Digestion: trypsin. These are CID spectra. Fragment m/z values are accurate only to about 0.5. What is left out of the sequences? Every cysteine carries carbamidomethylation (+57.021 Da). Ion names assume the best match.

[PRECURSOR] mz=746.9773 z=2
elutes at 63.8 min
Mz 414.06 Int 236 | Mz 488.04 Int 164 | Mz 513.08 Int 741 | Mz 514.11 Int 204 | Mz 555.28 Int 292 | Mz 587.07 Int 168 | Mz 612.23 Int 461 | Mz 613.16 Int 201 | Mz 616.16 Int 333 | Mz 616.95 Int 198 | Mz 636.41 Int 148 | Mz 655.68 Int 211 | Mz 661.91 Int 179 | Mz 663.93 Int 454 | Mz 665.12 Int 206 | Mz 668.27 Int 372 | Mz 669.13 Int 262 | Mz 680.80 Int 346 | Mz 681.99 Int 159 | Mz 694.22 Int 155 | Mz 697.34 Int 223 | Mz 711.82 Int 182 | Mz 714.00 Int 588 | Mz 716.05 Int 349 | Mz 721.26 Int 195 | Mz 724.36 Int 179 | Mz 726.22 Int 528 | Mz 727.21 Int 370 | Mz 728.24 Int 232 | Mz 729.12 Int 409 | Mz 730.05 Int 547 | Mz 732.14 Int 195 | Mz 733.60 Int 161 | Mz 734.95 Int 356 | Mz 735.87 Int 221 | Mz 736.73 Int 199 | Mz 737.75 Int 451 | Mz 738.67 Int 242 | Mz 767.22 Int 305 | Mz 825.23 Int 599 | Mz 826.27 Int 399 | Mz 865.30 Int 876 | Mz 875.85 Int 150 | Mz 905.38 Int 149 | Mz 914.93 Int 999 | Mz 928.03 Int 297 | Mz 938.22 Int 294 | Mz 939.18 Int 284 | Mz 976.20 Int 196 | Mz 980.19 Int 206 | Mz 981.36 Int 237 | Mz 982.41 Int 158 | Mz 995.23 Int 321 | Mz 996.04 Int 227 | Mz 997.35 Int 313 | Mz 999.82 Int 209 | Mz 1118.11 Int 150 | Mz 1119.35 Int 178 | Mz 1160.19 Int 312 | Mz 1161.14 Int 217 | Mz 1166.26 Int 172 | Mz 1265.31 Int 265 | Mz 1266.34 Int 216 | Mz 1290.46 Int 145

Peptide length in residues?
Length: 14 residues.

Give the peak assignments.
513.08 = y5, 612.23 = y6, 726.22 = y7, 825.23 = y8, 938.22 = y9, 1166.26 = y11, 697.34 = y13 2+, 555.28 = b5, 668.27 = b6, 767.22 = b7, 414.06 = a4, 737.75 = precursor-H2O 2+, 514.11 = y5 M+1, 613.16 = y6 M+1, 826.27 = y8 M+1

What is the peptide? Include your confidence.
VKVDLIVNVPVLGK (prob. 99%)